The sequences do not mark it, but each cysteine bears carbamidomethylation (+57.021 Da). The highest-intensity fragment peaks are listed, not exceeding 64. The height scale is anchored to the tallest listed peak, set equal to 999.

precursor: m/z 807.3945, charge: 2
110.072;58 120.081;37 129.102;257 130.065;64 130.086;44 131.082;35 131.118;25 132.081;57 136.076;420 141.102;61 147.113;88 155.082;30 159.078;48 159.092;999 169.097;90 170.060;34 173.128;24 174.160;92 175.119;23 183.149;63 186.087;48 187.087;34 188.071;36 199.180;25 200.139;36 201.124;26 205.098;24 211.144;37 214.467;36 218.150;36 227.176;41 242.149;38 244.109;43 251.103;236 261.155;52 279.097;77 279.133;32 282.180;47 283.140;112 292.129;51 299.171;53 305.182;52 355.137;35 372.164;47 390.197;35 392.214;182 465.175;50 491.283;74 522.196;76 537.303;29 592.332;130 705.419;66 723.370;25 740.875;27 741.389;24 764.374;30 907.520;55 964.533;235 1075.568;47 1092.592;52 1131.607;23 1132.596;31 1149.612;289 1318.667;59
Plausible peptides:
1. DYWGQGTTLTVSSAK (50%)
2. DYWGQGTTITVSSAK (50%)
Annotated peaks (top candidate): [(147.113, "y1"), (218.150, "y2"), (305.182, "y3"), (392.214, "y4"), (491.283, "y5"), (592.332, "y6"), (705.419, "y7"), (964.533, "y10"), (1092.592, "y11"), (1149.612, "y12"), (279.097, "b2"), (465.175, "b3"), (522.196, "b4"), (129.102, "y1-H2O"), (130.086, "y1-NH3"), (200.139, "y2-H2O"), (201.124, "y2-NH3"), (1075.568, "y11-NH3"), (1131.607, "y12-H2O"), (1132.596, "y12-NH3"), (1318.667, "y13-NH3"), (740.875, "y14-H2O²⁺"), (251.103, "a2"), (131.082, "int(GT-CO)"), (159.078, "int(GT)"), (186.087, "int(GQ)"), (244.109, "int(WG)"), (372.164, "int(WGQ)"), (136.076, "Y immonium"), (159.092, "W immonium")]

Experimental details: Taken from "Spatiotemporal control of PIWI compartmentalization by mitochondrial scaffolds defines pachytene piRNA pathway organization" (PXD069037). Organism: Mus musculus. Sample details: material: testis; genotype: wild type; time: adult; extract: immunoprecipitate. The digestion used trypsin. The data come from Q Exactive. These are deconvoluted peaks, so an ion of higher charge, the precursor included, can appear at its 1+ m/z.